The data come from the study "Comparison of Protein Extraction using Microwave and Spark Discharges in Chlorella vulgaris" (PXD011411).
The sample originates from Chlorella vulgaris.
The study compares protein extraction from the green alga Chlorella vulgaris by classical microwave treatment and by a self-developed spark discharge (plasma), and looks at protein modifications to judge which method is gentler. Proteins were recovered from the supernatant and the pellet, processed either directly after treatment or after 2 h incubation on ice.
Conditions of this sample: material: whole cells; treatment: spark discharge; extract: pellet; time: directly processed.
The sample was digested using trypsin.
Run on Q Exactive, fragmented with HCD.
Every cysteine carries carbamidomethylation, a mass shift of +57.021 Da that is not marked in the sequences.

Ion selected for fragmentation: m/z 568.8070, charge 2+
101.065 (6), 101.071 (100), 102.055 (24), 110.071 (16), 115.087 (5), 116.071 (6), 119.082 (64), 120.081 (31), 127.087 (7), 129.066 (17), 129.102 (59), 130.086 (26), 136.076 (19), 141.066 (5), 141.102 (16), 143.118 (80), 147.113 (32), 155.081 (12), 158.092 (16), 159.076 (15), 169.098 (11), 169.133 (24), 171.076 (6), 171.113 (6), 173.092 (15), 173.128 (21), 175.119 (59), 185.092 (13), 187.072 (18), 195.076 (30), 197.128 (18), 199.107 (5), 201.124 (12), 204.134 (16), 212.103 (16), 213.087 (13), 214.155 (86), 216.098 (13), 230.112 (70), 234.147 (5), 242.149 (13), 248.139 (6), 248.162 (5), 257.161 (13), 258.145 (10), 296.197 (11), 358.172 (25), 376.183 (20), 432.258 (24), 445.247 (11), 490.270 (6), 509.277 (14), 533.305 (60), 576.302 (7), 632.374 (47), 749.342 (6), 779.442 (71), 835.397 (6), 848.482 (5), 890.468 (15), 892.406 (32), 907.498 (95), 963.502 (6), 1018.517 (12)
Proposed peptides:
#1 TQQFVTGTVR (0.99)
Formula: C49H81N15O16; Calculated mass: 1135.5986 Da; Precursor error: +0.8 ppm; Matched intensity: 45%; Protein's organism: Chlorella vulgaris; Neutral mass: 1135.599 Da; Order not shown by the fragments: T1-Q2, G7-V9
Fragment annotation:
m/z 101.07: immonium Q
m/z 120.08: immonium F
m/z 158.09: y1-NH3
m/z 175.12: y1
m/z 212.10: b2-H2O
m/z 213.09: b2-NH3
m/z 230.11: b2
m/z 257.16: y2-NH3
m/z 258.15: internal VTG
m/z 358.17: b3
m/z 432.26: y4
m/z 445.25: y8-H2O²⁺
m/z 509.28: y9-H2O²⁺
m/z 533.31: y5
m/z 632.37: y6
m/z 779.44: y7
m/z 890.47: y8-NH3
m/z 907.50: y8